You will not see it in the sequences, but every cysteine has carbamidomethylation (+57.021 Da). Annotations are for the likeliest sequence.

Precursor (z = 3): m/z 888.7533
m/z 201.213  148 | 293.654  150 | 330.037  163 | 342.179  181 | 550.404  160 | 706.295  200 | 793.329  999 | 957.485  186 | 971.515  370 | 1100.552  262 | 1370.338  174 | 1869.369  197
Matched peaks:
342.179: internal-INN
706.295: y6
793.329: y7
957.485: b9
Proposed peptides:
  VDTDKDGIITTEEINNISDENNSK: 60%
Neutral mass: 2663.238 Da

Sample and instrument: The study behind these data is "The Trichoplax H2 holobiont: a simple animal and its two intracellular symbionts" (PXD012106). Organism of origin: Trichoplax sp. H2. Metaproteomics of whole Trichoplax H2 animals hosting two intracellular bacterial symbionts. Pooled samples of 10 or 30 individuals were analysed to characterise symbiont physiology. No experimental contrast between conditions is designed. Recorded for this sample: material: whole animals. Proteolysis was carried out with trypsin. The mass spectrometer used was Q Exactive, with HCD as the fragmentation method.